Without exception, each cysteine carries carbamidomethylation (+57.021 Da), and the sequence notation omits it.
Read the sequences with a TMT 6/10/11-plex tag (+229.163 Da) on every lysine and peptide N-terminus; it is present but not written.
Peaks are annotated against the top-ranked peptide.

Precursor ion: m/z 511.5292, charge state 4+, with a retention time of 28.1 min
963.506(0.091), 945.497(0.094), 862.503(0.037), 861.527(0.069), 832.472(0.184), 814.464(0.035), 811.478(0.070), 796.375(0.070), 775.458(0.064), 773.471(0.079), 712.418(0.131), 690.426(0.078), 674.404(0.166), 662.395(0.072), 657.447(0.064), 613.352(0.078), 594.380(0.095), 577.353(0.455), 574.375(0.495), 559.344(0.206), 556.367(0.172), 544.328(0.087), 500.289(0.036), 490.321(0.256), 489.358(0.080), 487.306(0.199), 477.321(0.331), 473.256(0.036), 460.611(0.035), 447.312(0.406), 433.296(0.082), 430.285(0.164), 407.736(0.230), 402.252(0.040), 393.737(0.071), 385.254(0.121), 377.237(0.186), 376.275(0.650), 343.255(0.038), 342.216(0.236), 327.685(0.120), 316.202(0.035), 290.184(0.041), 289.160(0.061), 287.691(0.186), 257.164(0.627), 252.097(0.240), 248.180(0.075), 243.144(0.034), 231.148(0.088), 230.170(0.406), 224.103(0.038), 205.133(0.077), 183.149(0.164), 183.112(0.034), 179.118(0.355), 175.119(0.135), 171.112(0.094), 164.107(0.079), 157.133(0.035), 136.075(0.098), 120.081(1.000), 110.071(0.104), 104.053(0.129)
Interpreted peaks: imm(F) = 120.081; y1 = 376.275; y3 = 574.375; b3 = 577.353; whole tag = 230.170; y2 = 477.321; b2 = 490.321; b3-H2O = 559.344; b1 = 377.237; y3++ = 287.691; b6 = 832.472; y3-H2O = 556.367; b4 = 674.404; imm(M) = 104.053; b7-H2O = 945.497; b7 = 963.506; b5 = 775.458; b6-H2O = 814.464
Proposed peptides:
1. FLSPTGMFASSNPTK: confident
Mods: only the fixed ones
Precursor mass error: -1.7 ppm
Share of listed intensity explained: 49%
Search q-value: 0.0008
Observed mass: 2042.088 Da
Order not fixed by the main ion series: F8-N12

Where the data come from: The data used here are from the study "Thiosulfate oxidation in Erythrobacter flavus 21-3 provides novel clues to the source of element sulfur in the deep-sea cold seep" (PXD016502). Species of origin: Qipengyuania flava. Recorded for this sample: strain: 21-3; genome: CP032228; material: cells; genotype: wild type; medium: 2216E marine broth in artificial seawater. The protease here was trypsin. Fragmentation by HCD; spectra measured on Q Exactive Plus.